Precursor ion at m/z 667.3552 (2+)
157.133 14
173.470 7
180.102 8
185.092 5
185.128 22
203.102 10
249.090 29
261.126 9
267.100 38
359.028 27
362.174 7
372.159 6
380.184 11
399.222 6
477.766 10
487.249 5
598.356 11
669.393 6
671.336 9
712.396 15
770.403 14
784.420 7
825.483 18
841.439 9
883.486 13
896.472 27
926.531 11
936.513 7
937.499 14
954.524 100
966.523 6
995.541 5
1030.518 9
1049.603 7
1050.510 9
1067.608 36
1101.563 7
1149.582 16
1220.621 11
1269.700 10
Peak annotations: 954.52 [b9], 267.10 [y2], 1067.61 [b10], 249.09 [y2-H2O], 185.13 [b2], 825.48 [b8], 1149.58 [y10], 712.40 [b7], 157.13 [a2], 937.50 [b9-NH3], 380.18 [y3], 926.53 [a9], 598.36 [b6], 1220.62 [y11], 477.77 [b9 2+], 203.10 [y2-CH4SO], 261.13 [internal IM(+15.99)], 1050.51 [y9], 362.17 [y3-H2O], 1049.60 [b10-H2O], 936.51 [b9-H2O], 399.22 [b4]
Proposed peptide: IAVDKANLEIM(+15.99)T
Estimated probability: 99%
Alternatives: none close
Modifications: oxidation on M11
Chemical formula: C57H100N14O20S
Calculated monoisotopic mass: 1332.6959 Da
Precursor mass error: -0.0 ppm
Share of listed intensity explained: 69%
Bonds covered: 9 of 11
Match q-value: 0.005
Protein: HLA class II histocompatibility antigen, DR alpha chain (HLA-DRA, P01903)
Position in protein: 88-99
Precursor neutral mass: 1332.696 Da

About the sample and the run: Organism of origin: Homo sapiens. Recorded for this sample: material: B lymphoblastoid cells (EBV-transformed), HLA-DQ8 immunopurified peptides; extract: anti-HLA-DQ immunoaffinity, acid elution. Measurement was carried out with no protease digestion. Instrument for these spectra: Orbitrap Fusion.